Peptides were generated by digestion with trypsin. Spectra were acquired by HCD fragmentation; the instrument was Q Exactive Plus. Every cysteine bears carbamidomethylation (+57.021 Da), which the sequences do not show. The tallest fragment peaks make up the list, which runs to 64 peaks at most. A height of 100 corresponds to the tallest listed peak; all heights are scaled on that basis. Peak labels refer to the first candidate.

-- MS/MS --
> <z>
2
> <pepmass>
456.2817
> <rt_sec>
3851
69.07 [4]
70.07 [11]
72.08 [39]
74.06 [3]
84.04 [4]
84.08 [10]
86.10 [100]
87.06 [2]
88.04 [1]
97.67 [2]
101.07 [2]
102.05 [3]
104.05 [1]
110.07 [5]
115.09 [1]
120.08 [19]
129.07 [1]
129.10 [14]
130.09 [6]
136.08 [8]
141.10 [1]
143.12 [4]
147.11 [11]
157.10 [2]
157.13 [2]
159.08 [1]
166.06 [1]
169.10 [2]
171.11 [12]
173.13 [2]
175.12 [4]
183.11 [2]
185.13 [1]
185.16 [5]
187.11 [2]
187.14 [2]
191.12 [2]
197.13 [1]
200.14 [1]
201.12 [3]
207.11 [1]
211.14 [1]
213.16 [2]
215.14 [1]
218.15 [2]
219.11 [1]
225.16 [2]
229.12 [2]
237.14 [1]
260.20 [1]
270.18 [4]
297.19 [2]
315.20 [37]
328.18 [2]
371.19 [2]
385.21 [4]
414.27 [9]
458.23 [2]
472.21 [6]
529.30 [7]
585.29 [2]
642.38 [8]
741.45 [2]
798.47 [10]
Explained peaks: 147.11 y1; 218.15 y2; 315.20 y3; 414.27 y4; 529.30 y5; 642.38 y6; 741.45 y7; 798.47 y8; 171.11 b2; 270.18 b3; 129.10 y1-H2O; 130.09 y1-NH3; 200.14 y2-H2O; 201.12 y2-NH3; 297.19 y3-H2O; 143.12 a2; 141.10 internal PA-CO; 157.10 internal GV; 169.10 internal PA; 185.16 internal VI-CO; 197.13 internal VP; 213.16 internal VI; 229.12 internal ID; 328.18 internal VID; 385.21 internal GVID; 70.07 immonium P; 72.08 immonium V; 84.08 immonium K-NH3; 86.10 immonium L/I; 88.04 immonium D
ID: IGVIDVPAK
Chance of being right: 99%
Not ruled out: none
Elemental formula: C42H74N10O12
Calculated mass: 910.5488 Da
Mass error: +0.1 ppm
Backbone bonds with an ion: 8 of 8
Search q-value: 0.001
Neutral mass: 910.549 Da
Stretches of unproven order: none